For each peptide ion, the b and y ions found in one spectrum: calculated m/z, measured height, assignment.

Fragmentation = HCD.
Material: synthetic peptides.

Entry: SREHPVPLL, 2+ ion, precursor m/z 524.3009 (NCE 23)
132.102 (6) y(1)
245.186 (16) y(2)
304.151 (4) b(5)++
342.239 (790) y(3)
353.685 (82) b(6)++
373.183 (4) b(3)
402.212 (60) b(7)++
441.307 (6) y(4)
458.754 (246) b(8)++
510.242 (104) b(4)
538.360 (49) y(5)
607.295 (4) b(5)
706.363 (999) b(6)
916.500 (9) b(8)

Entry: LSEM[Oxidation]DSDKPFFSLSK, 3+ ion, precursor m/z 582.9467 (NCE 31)
147.113 (190) y(1)
201.123 (332) b(2)
234.145 (198) y(2)
330.166 (31) b(3)
347.229 (38) y(3)
413.229 (203) y(7)++
434.261 (92) y(4)
477.276 (102) y(8)++
534.790 (32) y(9)++
578.306 (132) y(10)++
581.329 (115) y(5)
635.819 (178) y(11)++
709.337 (310) y(12)++
728.398 (55) y(6)
773.858 (320) y(13)++
817.374 (999) y(14)++
825.451 (430) y(7)
953.545 (56) y(8)
1270.631 (45) y(11)

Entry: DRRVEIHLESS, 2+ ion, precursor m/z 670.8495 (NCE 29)
106.050 (119) y(1)
193.082 (161) y(2)
272.135 (28) b(2)
428.236 (42) b(3)
453.749 (233) b(7)++
510.291 (203) b(8)++
527.305 (25) b(4)
572.267 (99) y(5)
574.812 (520) b(9)++
613.336 (999) y(10)++
618.328 (206) b(10)++
656.347 (88) b(5)
685.352 (60) y(6)

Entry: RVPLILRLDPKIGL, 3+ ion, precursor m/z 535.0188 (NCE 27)
132.102 (26) y(1)
189.123 (46) y(2)
302.207 (40) y(3)
424.795 (10) b(7)++
466.314 (70) b(4)
481.337 (9) b(8)++
527.355 (323) y(5)
538.851 (999) b(9)++
579.398 (9) b(5)
587.377 (24) b(10)++
651.424 (204) b(11)++
674.440 (8) y(12)++
707.966 (37) b(12)++
736.477 (9) b(13)++

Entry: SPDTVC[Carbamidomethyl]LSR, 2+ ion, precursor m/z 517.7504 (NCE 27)
175.119 (47) y(1)
185.092 (238) b(2)
262.151 (90) y(2)
268.136 (4) y(4)++
300.119 (210) b(3)
317.671 (26) y(5)++
368.195 (9) y(6)++
375.235 (91) y(3)
401.167 (149) b(4)
425.708 (21) y(7)++
474.234 (999) y(8)++
500.235 (99) b(5)
535.266 (611) y(4)
634.334 (360) y(5)
660.266 (12) b(6)
735.382 (345) y(6)
773.350 (11) b(7)
850.409 (506) y(7)
860.382 (10) b(8)
947.461 (25) y(8)